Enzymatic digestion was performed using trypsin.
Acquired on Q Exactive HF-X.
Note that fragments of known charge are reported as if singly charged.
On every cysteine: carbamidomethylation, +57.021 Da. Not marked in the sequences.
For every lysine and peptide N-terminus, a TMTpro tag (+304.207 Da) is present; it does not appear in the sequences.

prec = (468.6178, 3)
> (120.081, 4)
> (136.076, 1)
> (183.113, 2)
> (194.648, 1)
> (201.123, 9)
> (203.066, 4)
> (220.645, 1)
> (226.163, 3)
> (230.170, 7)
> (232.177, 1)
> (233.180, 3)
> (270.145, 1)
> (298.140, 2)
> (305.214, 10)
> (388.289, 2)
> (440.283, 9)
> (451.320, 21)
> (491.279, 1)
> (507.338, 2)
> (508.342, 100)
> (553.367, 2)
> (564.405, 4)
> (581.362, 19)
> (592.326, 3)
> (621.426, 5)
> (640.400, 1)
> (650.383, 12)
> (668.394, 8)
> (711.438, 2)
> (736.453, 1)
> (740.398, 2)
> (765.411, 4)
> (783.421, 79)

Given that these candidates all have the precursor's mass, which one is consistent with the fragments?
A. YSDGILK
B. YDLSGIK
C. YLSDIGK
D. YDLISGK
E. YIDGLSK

C; YLSDIGK. Matched b and y ion counts: 3 for A, 5 for B, 8 for C, 3 for D and 3 for E.

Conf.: 99%
Fragment annotation:
mz,ion
508.342,y2
783.421,b4
451.320,y1
581.362,b2
650.383,b3-H2O
305.214,intact tag
201.123,int. LS
440.283,a1
668.394,b3
621.426,y3
765.411,b4-H2O
203.066,int. SD
226.163,y1^2
553.367,a2
183.113,int. LS-H2O
736.453,y4
136.076,imm(Y)
640.400,a3